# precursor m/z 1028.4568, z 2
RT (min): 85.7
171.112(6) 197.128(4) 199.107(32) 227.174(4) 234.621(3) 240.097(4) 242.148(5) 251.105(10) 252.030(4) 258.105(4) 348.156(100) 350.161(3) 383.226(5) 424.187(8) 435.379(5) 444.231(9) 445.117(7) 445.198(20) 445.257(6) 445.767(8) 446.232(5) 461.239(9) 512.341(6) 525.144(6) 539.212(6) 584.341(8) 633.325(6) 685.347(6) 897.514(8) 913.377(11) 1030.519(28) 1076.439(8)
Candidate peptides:
* M(+15.99)YINPDYYYVEQLPTM: good, 90%
Modifications: oxidation on M1
Formula: C95H134N18O29S2
Monoisotopic mass: 2054.9006 Da
Intensity explained: 57%
Bond coverage: 6 of 15
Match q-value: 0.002
Protein: Neuropeptide-Like Protein (nlp-55, Q19465)
Neutral mass: 2054.899 Da
Order taken from the database: M1-I3, N4-Y7, Y9-Q12, T15-M16
Labelled peaks: 171.112 (internal-PT-CO); 199.107 (internal-PT); 240.097 (internal-EQ-H2O); 242.148 (internal-QL); 251.105 (y2); 258.105 (internal-EQ); 348.156 (y3); 424.187 (b3); 461.239 (y4); 539.212 (internal-PDYY); 913.377 (b7); 1076.439 (b8)

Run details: The sample originates from Caenorhabditis elegans. The study asks how activating the endoplasmic reticulum unfolded protein response in glia signals to peripheral tissues in C. elegans, and which neuropeptides are involved. Endogenous neuropeptides were profiled in day 2 adult worms from different strains, with ten replicates per strain, alongside genetic screens that pointed to FLP-17. Sample details: material: whole worms (adult hermaphrodites); time: day 2 of adulthood; medium: liquid culture with E. coli OP50; extract: methanol/water/acetic acid peptide extract, delipidated, size-excluded, C18 desalted. The samples were not digested with a protease. Instrument used: Q Exactive.